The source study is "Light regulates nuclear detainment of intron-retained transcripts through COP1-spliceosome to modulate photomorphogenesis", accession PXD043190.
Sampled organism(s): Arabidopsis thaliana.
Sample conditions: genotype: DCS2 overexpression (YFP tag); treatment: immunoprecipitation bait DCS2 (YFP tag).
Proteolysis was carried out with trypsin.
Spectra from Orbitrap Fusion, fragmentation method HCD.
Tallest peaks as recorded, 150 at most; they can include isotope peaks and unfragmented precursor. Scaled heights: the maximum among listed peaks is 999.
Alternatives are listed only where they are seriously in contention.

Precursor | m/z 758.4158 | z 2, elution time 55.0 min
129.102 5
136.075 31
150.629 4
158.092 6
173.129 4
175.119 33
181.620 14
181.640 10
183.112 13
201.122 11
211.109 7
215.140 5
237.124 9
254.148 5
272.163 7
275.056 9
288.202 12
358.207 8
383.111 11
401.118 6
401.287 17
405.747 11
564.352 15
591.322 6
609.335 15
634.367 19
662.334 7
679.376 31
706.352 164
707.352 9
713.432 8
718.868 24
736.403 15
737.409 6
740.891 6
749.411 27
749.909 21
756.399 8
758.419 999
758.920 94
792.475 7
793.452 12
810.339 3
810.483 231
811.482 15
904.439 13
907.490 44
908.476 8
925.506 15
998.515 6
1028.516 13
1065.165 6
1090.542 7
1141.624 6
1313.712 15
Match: LTGYRDPPAGISIR (99%)
Error: -2.3 ppm | Bond coverage: 8 of 13 | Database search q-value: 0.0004 | Cleavage: one end was not made by the enzyme | Residues whose order the peaks leave open: L1-T2, Y4-R5, P8-G10, I11-S12
Annotation:
136.075	Y immonium
158.092	y1-NH3
173.129	internal IS-CO
175.119	y1
183.112	internal IS-H2O
201.122	internal IS
215.140	b2
254.148	b3-H2O
272.163	b3
288.202	y2
358.207	y3-NH3
405.747	y8^2
591.322	b5
706.352	b6
707.352	b6 13C
713.432	y7
749.411	precursor-H2O^2
749.909	precursor-H2O^2 13C
758.419	precursor^2
758.920	precursor^2 13C
792.475	y8-H2O
793.452	y8-NH3
810.483	y8
811.482	y8 13C
907.490	y9-H2O
908.476	y9-NH3
925.506	y9
1028.516	b10